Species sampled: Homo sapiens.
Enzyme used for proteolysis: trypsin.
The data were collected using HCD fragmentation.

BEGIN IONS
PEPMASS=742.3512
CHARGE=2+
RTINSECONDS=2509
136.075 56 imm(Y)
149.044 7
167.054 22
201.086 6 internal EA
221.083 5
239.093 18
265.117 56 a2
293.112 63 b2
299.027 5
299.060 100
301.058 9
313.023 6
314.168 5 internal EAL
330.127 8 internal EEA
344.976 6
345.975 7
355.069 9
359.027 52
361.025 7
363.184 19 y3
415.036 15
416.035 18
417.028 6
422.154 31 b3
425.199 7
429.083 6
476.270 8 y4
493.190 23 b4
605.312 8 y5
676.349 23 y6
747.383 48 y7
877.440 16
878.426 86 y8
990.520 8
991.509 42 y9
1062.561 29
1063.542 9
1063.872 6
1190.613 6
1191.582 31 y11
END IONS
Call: YEEALMAAEISQ(+0.98)K
Probability: 0.99
Chemical formula: C64H102N14O24S | Theoretical neutral mass: 1482.6912 Da | Share of listed intensity explained: 58% | Bonds covered: 9 of 12 | Protein: Vacuolar protein sorting-associated protein 41 homolog (VPS41, P49754) | Residues: 375-387 | Residues the ladder does not order: Y1-E2, S11-K13